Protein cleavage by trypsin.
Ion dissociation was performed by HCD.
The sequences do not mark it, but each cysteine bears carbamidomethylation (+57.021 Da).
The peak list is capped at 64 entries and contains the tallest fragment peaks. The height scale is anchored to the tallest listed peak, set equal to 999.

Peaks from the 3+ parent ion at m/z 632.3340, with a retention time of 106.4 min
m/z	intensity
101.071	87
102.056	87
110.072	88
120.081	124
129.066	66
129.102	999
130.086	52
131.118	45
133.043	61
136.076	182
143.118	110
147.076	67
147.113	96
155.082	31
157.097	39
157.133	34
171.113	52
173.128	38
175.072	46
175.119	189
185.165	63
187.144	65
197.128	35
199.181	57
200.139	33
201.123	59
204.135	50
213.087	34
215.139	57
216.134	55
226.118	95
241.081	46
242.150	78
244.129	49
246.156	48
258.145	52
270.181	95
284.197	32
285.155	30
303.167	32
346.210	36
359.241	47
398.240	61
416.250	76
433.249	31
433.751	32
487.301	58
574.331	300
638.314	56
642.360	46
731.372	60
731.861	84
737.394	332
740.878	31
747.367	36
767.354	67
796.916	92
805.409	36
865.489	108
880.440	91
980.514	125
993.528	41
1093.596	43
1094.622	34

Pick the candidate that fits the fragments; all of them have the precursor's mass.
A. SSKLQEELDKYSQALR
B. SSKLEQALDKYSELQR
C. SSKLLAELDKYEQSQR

Answer: A

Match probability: 99%
Peak labels:
- 101.071: imm(Q)
- 102.056: imm(E)
- 136.076: imm(Y)
- 147.076: a2
- 175.072: b2
- 175.119: y1
- 285.155: b3-H2O
- 303.167: b3
- 359.241: y3
- 398.240: b4-H2O
- 416.250: b4
- 433.249: y7²⁺
- 433.751: y7²⁺+i
- 487.301: y4
- 574.331: y5
- 731.372: y12-H2O²⁺
- 731.861: y12-NH3²⁺
- 737.394: y6
- 796.916: y13²⁺
- 865.489: y7
- 980.514: y8
- 1093.596: y9